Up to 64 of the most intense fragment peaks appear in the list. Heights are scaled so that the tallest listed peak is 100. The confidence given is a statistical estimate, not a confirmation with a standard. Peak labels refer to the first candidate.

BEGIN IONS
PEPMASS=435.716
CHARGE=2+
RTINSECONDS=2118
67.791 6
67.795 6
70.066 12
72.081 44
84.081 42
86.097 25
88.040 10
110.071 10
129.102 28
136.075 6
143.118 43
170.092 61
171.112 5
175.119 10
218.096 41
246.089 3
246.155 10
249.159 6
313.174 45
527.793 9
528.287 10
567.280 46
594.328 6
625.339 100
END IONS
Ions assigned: [(625.339, "y5"), (313.174, "y5²⁺"), (218.096, "a2"), (70.066, "imm P"), (528.287, "y4"), (175.119, "y1"), (246.089, "b2")]
Best hit: NMPQQPR
Conf.: 0.80
Could also be: nothing close

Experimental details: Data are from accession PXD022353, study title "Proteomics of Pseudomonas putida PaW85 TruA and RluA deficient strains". The sample was obtained from Pseudomonas putida KT2440. Recorded for this sample: strain: PaW85 (KT2440 isogenic); material: whole cells; genotype: wild type; medium: M9 glucose + casamino acids; time: mid-log phase. The proteins had been digested by trypsin. The instrument in this experiment was LTQ Orbitrap XL.